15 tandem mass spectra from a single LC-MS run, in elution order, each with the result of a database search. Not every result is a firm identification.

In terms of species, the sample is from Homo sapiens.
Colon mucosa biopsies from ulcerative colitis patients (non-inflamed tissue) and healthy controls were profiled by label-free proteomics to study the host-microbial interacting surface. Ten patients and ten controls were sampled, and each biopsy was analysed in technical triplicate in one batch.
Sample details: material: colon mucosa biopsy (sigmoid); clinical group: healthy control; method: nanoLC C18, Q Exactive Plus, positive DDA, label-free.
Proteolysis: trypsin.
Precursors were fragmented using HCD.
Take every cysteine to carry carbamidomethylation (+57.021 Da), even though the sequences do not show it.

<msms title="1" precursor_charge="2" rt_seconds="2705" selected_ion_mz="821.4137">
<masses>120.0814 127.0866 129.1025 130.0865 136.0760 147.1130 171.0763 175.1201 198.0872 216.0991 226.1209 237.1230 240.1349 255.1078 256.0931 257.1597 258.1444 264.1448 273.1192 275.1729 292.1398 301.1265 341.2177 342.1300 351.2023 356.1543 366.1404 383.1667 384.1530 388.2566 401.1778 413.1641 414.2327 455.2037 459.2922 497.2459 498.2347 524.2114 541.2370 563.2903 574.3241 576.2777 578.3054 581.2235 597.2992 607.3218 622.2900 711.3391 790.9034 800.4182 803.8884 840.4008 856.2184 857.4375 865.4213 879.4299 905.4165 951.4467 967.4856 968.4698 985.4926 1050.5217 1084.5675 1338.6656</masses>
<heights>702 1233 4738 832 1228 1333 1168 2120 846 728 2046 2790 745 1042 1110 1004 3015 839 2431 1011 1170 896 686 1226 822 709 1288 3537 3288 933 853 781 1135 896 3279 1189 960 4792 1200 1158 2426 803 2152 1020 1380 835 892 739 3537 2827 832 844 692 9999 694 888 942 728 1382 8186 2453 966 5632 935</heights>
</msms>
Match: QGSQR[Deamidated]VQGPEDALQK (99%)
Calculated monoisotopic mass: 1640.8118 Da
Precursor error: +0.6 ppm
Bond coverage: 11 of 14
Measured neutral mass: 1640.813 Da
Peak labels:
ion	m/z
y8	857.4375
y9-NH3	968.4698
y10	1084.5675
y1-H2O	129.1025
b4-H2O	383.1667
b4-NH3	384.1530
y4	459.2922
y2-NH3	258.1444
y7	800.4182
y9	985.4926
b3	273.1192
y5	574.3241
y9-H2O	967.4856
y1	147.1130
int. PED	342.1300
b5-NH3	541.2370
b3-NH3	256.0931
b3-H2O	255.1078
y2	275.1729
y2-H2O	257.1597
y3	388.2566
b4	401.1778
int. SQ-H2O	198.0872
y8-NH3	840.4008
y1-NH3	130.0865
int. PEDA	413.1641
int. SQ	216.0991

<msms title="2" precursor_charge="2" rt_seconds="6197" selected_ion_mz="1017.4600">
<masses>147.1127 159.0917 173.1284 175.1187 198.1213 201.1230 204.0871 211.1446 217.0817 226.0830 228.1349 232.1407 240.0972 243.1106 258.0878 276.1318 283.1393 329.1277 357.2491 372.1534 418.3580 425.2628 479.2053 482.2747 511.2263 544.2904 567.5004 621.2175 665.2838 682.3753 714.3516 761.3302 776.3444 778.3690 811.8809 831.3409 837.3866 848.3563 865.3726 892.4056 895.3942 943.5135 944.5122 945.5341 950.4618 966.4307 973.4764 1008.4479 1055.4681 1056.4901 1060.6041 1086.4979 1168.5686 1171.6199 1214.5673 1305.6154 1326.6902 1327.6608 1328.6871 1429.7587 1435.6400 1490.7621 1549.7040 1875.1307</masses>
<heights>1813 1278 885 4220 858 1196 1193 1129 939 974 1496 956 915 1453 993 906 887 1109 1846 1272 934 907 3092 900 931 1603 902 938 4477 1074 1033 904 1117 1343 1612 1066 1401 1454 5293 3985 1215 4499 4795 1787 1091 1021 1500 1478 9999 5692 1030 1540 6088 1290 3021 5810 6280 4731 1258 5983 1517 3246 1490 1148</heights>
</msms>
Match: LNQEN[Deamidated]EHIYNLWCSGR (95%)
Calculated monoisotopic mass: 2032.9061 Da
Precursor error: -0.3 ppm
Bond coverage: 11 of 15
Measured neutral mass: 2032.905 Da
Peak labels:
ion	m/z
y8	1055.4681
y9	1168.5686
y10	1305.6154
y5	665.2838
y1	175.1187
y7	892.4056
y4	479.2053
b2	228.1349
y12	1549.7040
precursor-H2O++	1008.4479
b7-H2O	848.3563
y6	778.3690
immonium W	159.0917
int. NQE	372.1534
y14-NH3++	895.3942
y2	232.1407
y6-NH3	761.3302

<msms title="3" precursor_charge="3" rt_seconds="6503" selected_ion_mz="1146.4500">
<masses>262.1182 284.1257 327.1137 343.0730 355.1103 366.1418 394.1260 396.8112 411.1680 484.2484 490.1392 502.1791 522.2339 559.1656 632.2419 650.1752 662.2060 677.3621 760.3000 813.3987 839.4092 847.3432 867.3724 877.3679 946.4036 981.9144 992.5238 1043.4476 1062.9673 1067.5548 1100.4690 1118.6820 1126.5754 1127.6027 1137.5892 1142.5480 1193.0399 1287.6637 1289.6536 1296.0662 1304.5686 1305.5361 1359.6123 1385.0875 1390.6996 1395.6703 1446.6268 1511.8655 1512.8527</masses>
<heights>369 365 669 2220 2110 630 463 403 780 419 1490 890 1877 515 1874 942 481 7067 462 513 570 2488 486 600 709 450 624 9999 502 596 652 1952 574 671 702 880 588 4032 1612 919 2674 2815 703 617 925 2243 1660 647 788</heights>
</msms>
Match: [Carbamyl]-M[Oxidation]DGCFCPEGTVYDDIGDSGCVPVSQCHCR (90%)
Calculated monoisotopic mass: 3436.2982 Da
Precursor error: +8.7 ppm
Bond coverage: 8 of 28
Measured neutral mass: 3436.328 Da
Peak labels:
ion	m/z
y8	1043.4476
y23++	1304.5686
y6	847.3432
y8++	522.2339
y4	632.2419
y12	1446.6268
y23-NH3++	1296.0662
y9	1142.5480
y7	946.4036
int. YDD	394.1260
y5	760.3000
int. PEG	284.1257

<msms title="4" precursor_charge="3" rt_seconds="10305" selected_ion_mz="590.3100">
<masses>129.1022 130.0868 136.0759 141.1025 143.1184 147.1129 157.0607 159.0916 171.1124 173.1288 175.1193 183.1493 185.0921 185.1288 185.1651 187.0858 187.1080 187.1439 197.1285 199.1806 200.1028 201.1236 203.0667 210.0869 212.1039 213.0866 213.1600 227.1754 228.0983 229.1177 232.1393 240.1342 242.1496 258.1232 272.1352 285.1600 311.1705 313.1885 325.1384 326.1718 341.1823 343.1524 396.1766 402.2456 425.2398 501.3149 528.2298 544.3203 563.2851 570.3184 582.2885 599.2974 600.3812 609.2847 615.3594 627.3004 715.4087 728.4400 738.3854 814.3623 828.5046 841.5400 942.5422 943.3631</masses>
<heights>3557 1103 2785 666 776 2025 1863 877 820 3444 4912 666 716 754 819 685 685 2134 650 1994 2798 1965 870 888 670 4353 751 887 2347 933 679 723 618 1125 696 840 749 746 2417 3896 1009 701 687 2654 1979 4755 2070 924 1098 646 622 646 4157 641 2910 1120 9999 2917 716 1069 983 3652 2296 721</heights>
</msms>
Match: SDPDLVAQNIDVVLNR as its M+1 isotope (45%); alternatively SDPDLVAQ[Deamidated]NIDVVLNR (40%); alternatively none of these (15%)
Either deamidation, or the instrument picked a heavier isotope.
Measured neutral mass: 1767.908 Da (M+1 peak)
Peak labels (top candidate):
ion	m/z
y6	715.4087
y1	175.1193
y4	501.3149
y5	600.3812
int. PDL	326.1718
y3	402.2456
y8	942.5422
b5	528.2298
int. PDLV	425.2398
b6	627.3004
y7	828.5046
b2	203.0667
y2-NH3	272.1352
b6-H2O	609.2847

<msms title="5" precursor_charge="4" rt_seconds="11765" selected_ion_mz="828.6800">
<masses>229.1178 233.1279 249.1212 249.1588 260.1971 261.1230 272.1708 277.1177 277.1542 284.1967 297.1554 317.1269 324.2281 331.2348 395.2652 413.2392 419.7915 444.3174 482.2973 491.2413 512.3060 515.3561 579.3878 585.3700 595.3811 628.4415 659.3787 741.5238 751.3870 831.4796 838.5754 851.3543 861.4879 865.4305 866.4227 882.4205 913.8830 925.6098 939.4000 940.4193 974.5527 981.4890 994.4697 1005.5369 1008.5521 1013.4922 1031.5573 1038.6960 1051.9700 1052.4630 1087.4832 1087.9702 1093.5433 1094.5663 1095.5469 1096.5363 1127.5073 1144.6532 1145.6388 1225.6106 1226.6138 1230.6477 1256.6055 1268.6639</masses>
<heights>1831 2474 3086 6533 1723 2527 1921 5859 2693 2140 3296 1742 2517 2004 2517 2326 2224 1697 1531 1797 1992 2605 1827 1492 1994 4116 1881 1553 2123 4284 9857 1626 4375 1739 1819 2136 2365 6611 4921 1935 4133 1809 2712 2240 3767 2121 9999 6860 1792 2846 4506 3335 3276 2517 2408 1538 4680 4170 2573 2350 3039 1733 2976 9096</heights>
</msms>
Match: LYAESYERDPSGHDQEPQAVLSPLIAIALK as its M+1 isotope (90%)
Calculated monoisotopic mass: 3309.6881 Da
Bond coverage: 14 of 29
Measured neutral mass: 3310.691 Da (M+1 peak)
Peak labels:
ion	m/z
y8	838.5754
y10	1038.6960
y9	925.6098
a2	249.1588
b16++	939.4000
b9	1127.5073
b19++	1087.4832
y6	628.4415
int. PQA	297.1554
b18++ iso1	1052.4630
b8-H2O	994.4697
b2	277.1542
y5	515.3561
int. PLI	324.2281
int. PLIA	395.2652
y8++	419.7915
int. AVL	284.1967
y3	331.2348
int. PLIAIA	579.3878
b18++	1051.9700
y2	260.1971
y4	444.3174
y7	741.5238

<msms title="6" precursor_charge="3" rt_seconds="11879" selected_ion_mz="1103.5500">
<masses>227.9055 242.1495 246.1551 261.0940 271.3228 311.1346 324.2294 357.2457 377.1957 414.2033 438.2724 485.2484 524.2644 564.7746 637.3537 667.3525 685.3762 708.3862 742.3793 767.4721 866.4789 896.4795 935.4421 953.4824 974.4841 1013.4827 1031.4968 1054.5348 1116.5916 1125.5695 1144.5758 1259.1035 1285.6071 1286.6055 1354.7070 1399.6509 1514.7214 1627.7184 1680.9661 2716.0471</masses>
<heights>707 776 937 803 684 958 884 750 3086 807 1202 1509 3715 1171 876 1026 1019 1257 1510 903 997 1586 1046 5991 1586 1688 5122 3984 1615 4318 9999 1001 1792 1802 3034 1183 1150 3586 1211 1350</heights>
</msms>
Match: AIYHSLGMTGIPIINVNNNCATGSTALFMAR as its M+1 isotope (75%); alternatively AIYHSLGMTGIPIIN[Deamidated]VNNNCATGSTALFMAR (15%); alternatively none of these (10%)
Measured neutral mass: 3307.628 Da (M+1 peak)
Peak labels (top candidate):
ion	m/z
b11	1144.5758
y9	953.4824
b10	1031.4968
y11	1125.5695
y10	1054.5348
y4	524.2644
y15	1627.7184
y3	377.1957
b13	1354.7070
y12 iso1	1286.6055
y12	1285.6071
b10-H2O	1013.4827
a11	1116.5916
y8	896.4795
b9	974.4841
b7	742.3793
b4	485.2484
y6	708.3862
int. PIIN	438.2724
y13	1399.6509
b6-H2O	667.3525
b6	685.3762
y2	246.1551
int. IPI	324.2294
y5	637.3537

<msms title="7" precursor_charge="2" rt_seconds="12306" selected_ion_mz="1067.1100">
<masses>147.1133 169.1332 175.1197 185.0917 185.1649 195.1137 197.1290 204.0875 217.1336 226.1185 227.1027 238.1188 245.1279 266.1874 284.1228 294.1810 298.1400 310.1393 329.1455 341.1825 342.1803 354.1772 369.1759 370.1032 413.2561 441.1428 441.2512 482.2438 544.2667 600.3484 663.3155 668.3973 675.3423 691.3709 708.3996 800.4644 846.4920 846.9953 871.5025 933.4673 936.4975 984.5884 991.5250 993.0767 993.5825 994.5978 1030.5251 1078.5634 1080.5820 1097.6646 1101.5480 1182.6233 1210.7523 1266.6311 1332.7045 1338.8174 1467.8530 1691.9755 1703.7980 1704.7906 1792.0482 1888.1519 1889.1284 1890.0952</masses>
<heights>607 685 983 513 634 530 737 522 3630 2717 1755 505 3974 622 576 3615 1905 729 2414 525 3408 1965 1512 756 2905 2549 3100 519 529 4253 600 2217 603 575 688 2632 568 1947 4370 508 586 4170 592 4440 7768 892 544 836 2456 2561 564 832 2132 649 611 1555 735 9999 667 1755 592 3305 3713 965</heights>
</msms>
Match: FPPVPQQ[Deamidated]QLLLASLPAGSLR (80%); alternatively FPPVPQQQLLLASLPAGSLR as its M+1 isotope (15%)
Either deamidation, or the instrument picked a heavier isotope.
Measured neutral mass: 2132.205 Da
Peak labels (top candidate):
ion	m/z
y19++	993.5825
y9	871.5025
y6	600.3484
y10	984.5884
b2	245.1279
a2	217.1336
int. PPV	294.1810
b3	342.1803
b4	441.2512
a4	413.2561
int. PQ	226.1185
y8	800.4644
y11	1097.6646
y12	1210.7523
y16++	846.9953
y13	1338.8174
y1	175.1197
int. PV	197.1290
y14	1467.8530
int. PV-CO	169.1332
y17	1792.0482
int. PP	195.1137

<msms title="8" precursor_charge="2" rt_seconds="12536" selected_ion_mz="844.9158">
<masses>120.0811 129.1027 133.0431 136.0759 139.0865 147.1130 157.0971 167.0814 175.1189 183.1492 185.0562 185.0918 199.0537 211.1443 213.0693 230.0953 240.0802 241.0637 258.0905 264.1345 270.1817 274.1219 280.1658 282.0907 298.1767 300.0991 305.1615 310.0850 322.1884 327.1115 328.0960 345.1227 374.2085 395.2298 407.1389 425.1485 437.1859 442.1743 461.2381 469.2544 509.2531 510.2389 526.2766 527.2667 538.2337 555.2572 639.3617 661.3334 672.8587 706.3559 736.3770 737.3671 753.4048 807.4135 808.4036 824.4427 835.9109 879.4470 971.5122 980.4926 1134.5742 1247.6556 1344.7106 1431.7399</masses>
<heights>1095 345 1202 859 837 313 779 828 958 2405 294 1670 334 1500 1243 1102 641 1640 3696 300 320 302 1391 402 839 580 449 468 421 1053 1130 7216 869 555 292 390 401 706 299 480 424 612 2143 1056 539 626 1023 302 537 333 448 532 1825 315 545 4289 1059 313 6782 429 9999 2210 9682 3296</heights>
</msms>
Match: CPSPIYFANIGFFR (99%)
Calculated monoisotopic mass: 1687.8181 Da
Precursor error: -0.6 ppm
Bond coverage: 12 of 13
Measured neutral mass: 1687.817 Da
Peak labels:
ion	m/z
y9	1134.5742
y11	1344.7106
b3	345.1227
y8	971.5122
y7	824.4427
b2	258.0905
y12	1431.7399
int. PI-CO	183.1492
y10	1247.6556
y4	526.2766
y6	753.4048
int. PS	185.0918
int. PI	211.1443
int. SPI-H2O	280.1658
a1	133.0431
a2	230.0953
immonium F	120.0811
precursor-H2O++	835.9109
a5	527.2667
b3-H2O	327.1115
y5	639.3617
y1	175.1189
int. PIY	374.2085
immonium Y	136.0759
int. SPI	298.1767
int. PS-H2O	167.0814
int. PS-CO	157.0971
b4	442.1743
b2-H2O	240.0802
b5	555.2572
int. PSPI	395.2298
y11++	672.8587
y3	469.2544
y2-NH3	305.1615
y6-NH3	736.3770
y4-NH3	509.2531
y2	322.1884
int. PIYFAN	706.3559
y7-NH3	807.4135
int. SPIY	461.2381

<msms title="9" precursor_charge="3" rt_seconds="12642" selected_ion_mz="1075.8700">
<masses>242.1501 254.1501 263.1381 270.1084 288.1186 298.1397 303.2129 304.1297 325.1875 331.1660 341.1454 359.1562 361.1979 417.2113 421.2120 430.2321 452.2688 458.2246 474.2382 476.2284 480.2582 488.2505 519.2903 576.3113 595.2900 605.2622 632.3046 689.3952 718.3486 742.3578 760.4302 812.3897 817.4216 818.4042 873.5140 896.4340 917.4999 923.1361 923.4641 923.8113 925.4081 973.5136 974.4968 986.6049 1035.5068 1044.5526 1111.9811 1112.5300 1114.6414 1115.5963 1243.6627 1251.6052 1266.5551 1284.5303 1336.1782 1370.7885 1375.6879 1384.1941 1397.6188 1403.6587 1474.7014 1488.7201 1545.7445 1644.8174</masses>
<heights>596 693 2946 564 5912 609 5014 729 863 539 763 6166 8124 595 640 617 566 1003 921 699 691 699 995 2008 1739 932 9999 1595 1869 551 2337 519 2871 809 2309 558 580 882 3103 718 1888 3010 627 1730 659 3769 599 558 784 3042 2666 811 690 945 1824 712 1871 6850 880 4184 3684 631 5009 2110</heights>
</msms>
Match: SEAAVPPWVDTNDEETIQQQILALSADKR as its M+1 isotope (70%); alternatively SEAAVPPWVDTN[Deamidated]DEETIQQQILALSADKR (15%); alternatively none of these (15%)
Measured neutral mass: 3224.588 Da (M+1 peak)
Peak labels (top candidate):
ion	m/z
y24++	1384.1941
b4	359.1562
b3	288.1186
y2	303.2129
y7	760.4302
y8	873.5140
y5	576.3113
y24-NH3++	1375.6879
int. PPWVD	595.2900
y9	986.6049
y6	689.3952
b5	458.2246
y10	1114.6414
b4-H2O	341.1454
y12	1370.7885
int. VPPW	480.2582
a5	430.2321
int. AAV	242.1501
b3-H2O	270.1084
Another precursor seems to contribute: ALASYVAACQAAGVVIEDWR, 2+, precursor 1075.53. Ions: y2 361.1979, y3 476.2284, y5 718.3486, y6 817.4216, y8 973.5136, y9 1044.5526, y13 1474.7014, y14 1545.7445, y15 1644.8174

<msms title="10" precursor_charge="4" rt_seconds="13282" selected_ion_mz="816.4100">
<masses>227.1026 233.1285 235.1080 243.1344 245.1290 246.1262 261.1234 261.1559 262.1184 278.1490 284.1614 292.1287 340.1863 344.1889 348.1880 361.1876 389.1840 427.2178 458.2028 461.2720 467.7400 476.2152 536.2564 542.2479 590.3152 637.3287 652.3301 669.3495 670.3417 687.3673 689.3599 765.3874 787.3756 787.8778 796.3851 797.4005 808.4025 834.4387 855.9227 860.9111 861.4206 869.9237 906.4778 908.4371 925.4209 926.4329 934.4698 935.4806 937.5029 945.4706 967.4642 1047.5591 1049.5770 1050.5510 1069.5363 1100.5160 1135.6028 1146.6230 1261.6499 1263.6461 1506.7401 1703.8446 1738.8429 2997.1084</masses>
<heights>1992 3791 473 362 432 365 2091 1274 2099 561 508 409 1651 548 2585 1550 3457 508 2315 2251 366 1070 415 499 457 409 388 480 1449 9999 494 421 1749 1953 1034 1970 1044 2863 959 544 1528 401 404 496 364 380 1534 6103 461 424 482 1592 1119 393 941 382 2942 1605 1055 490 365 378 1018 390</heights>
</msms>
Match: FNVLHWHIVDDQSFPYQSITFPELSNK as its M+1 isotope (90%)
Calculated monoisotopic mass: 3260.5931 Da
Bond coverage: 18 of 26
Measured neutral mass: 3261.611 Da (M+1 peak)
Peak labels:
ion	m/z
y6	687.3673
y8	935.4806
int. PY-CO	233.1285
int. PYQ	389.1840
y10	1135.6028
y7	834.4387
y3	348.1880
y4	461.2720
b2	262.1184
int. PY	261.1234
int. PE	227.1026
b6	797.4005
b13-NH3++	787.8778
b13-H2O++	787.3756
int. PEL	340.1863
b9	1146.6230
b8	1047.5591
b3	361.1876
b7	934.4698
b14-NH3++	861.4206
y6-NH3	670.3417
y2	261.1559
int. PYQS	476.2152
b10	1261.6499
b13++	796.3851
b14	1738.8429
y6++	344.1889
b14-H2O++	860.9111
int. PELS	427.2178
y11	1263.6461
y6-H2O	669.3495
int. SF	235.1080
y5	590.3152
int. FP	245.1290
int. YQ	292.1287
a7	906.4778
b14++	869.9237
b7++	467.7400
y13-NH3	1506.7401
int. EL	243.1344

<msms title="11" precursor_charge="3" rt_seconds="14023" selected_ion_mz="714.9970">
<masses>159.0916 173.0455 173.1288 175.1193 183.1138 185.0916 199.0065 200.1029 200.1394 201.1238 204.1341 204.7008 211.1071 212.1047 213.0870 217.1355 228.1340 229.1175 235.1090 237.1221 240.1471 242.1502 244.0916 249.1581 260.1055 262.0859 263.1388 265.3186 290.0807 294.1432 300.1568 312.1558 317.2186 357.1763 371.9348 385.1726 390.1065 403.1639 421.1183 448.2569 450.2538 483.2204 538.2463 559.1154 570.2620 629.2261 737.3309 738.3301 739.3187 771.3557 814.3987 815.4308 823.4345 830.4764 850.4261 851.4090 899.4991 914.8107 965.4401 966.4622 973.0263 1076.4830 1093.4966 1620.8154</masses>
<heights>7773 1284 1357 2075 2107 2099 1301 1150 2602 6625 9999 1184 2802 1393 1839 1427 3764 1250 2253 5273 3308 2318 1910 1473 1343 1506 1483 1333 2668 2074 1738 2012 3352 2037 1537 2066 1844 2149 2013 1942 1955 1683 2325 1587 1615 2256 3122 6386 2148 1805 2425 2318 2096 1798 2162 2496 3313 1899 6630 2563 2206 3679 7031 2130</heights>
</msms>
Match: ETVNGSWYIQDLCEMLGK (90%)
Calculated monoisotopic mass: 2141.9762 Da
Precursor error: -3.3 ppm
Bond coverage: 7 of 17
Measured neutral mass: 2141.969 Da
Peak labels:
ion	m/z
y2	204.1341
immonium W	159.0916
y9	1093.4966
y8	965.4401
y9-NH3	1076.4830
y3	317.2186
y6	737.3309
y9-H2O++	538.2463
y7	850.4261
int. LCE	403.1639
int. IQD	357.1763
int. CEM	421.1183
b3-H2O	312.1558
y4	448.2569
b2-H2O	213.0870
y8++	483.2204

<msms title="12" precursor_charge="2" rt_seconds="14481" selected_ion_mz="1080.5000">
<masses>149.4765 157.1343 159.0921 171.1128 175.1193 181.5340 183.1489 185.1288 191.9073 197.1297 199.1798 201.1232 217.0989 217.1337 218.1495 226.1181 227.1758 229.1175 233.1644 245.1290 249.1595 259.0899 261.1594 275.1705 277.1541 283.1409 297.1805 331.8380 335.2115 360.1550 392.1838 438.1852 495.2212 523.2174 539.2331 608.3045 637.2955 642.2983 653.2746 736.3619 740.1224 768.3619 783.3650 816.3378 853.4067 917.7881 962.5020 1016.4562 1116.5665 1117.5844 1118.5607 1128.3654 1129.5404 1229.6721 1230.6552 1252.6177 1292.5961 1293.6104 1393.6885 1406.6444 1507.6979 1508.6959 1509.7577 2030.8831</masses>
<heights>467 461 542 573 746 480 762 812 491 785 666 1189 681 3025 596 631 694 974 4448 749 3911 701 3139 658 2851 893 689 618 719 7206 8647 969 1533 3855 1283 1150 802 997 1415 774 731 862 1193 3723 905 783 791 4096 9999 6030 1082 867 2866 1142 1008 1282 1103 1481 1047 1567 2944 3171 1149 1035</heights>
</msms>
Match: YLDLFTNYISLYNTCMK as its M+1 isotope (85%); alternatively none of these (15%)
Calculated monoisotopic mass: 2158.0115 Da
Bond coverage: 11 of 16
Measured neutral mass: 2158.985 Da (M+1 peak)
Peak labels:
ion	m/z
b3	392.1838
y8	1016.4562
a2	249.1595
y6	816.3378
y12 iso1	1508.6959
y12	1507.6979
y9	1129.5404
b2	277.1541
y11	1406.6444
y10 iso1	1293.6104
y5	653.2746
y4	539.2331
y10	1292.5961
y3	438.1852

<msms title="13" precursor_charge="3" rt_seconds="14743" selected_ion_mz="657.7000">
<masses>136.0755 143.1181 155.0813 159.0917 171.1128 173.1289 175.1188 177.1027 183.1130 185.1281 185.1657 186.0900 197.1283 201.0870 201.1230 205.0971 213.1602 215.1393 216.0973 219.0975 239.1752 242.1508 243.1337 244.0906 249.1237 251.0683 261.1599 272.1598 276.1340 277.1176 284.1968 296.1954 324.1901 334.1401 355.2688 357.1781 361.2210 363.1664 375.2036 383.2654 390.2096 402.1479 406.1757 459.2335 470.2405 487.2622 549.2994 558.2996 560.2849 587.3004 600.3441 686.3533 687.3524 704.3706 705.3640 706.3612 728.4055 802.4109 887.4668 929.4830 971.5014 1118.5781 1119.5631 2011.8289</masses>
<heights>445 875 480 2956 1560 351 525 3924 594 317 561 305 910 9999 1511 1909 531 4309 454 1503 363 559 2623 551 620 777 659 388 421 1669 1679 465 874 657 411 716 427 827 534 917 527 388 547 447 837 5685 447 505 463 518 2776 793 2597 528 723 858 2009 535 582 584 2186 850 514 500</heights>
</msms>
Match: AVIVIQDIFGWQLPNTR as its M+1 isotope (90%)
Calculated monoisotopic mass: 1969.0785 Da
Bond coverage: 10 of 16
Measured neutral mass: 1970.078 Da (M+1 peak)
Peak labels:
ion	m/z
y4	487.2622
immonium W	159.0917
y5	600.3441
y8	971.5014
y6	728.4055
b3	284.1968
b2	171.1128
b4	383.2654
a2	143.1181
y9	1118.5781
y4-NH3	470.2405
int. IQD	357.1781
y3	390.2096
y1	175.1188
a4	355.2688

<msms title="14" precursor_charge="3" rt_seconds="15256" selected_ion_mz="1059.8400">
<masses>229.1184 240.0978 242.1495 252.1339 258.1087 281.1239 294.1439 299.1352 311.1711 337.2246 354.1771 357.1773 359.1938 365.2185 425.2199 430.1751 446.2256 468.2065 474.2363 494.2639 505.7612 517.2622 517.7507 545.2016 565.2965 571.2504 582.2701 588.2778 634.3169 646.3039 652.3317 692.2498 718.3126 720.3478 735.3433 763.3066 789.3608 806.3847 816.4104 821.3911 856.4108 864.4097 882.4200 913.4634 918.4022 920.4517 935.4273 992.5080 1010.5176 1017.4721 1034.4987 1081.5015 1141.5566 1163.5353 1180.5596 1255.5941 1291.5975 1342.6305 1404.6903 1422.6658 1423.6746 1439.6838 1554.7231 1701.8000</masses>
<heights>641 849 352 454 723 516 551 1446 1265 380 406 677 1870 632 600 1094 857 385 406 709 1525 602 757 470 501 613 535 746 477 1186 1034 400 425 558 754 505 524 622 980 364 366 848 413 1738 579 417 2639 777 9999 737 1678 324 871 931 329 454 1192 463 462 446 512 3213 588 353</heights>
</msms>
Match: NPVNYFAEVEQIAFDPSNMPPGIEASPDK as its M+1 isotope (90%)
Calculated monoisotopic mass: 3175.4808 Da
Bond coverage: 21 of 28
Measured neutral mass: 3176.498 Da (M+1 peak)
Peak labels:
ion	m/z
y10	1010.5176
y14	1439.6838
b8	935.4273
y3	359.1938
y9	913.4634
b9	1034.4987
y10++	505.7612
int. PSN	299.1352
b3	311.1711
b11	1291.5975
y6	646.3039
int. PSNM	430.1751
y8	816.4104
b10	1163.5353
y11	1141.5566
y4	446.2256
int. EQ-H2O	240.0978
y10-H2O	992.5080
b6	735.3433
b5	588.2778
b9-NH3	1017.4721
int. EQ	258.1087
int. PPGIE	494.2639
int. VEQ	357.1773
int. EV	229.1184
int. PPGI	365.2185
b7	806.3847
b5-NH3	571.2504
y5	517.2622
y15	1554.7231
b8-NH3	918.4022
y14++	720.3478
b3-NH3	294.1439
b7-NH3	789.3608
int. PSN-H2O	281.1239
y14-NH3 iso1	1423.6746
int. PPGIEA	565.2965
y13	1342.6305
b12	1404.6903
int. PPG	252.1339
y12	1255.5941
y14-NH3	1422.6658
int. PVNY	474.2363
int. QI	242.1495

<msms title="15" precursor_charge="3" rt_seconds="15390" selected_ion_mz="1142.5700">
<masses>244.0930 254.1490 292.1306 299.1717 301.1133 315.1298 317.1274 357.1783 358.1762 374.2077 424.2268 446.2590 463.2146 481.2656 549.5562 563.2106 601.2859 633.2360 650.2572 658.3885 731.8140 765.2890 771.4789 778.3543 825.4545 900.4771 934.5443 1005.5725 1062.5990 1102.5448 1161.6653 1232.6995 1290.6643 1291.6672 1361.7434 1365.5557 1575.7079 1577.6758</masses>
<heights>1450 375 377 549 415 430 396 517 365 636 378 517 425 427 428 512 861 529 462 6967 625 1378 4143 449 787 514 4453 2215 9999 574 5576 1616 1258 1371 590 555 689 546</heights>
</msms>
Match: MANEGFDPSTLSDPLYVLDQAVGAYLPLTTAR (90%)
Calculated monoisotopic mass: 3424.6861 Da
Precursor error: +0.6 ppm
Bond coverage: 12 of 31
Measured neutral mass: 3424.688 Da
Peak labels:
ion	m/z
y10	1062.5990
y6	658.3885
y11	1161.6653
y8	934.5443
y7	771.4789
y9	1005.5725
y12	1232.6995
int. NE	244.0930
b7	765.2890
int. PSTLSD	601.2859
b15	1575.7079
int. PLY	374.2077
b13	1365.5557
int. QAV	299.1717
b6-NH3	633.2360
int. LDQ	357.1783
b6	650.2572
int. ANE	315.1298
int. NEG	301.1133
b3	317.1274
int. GAY	292.1306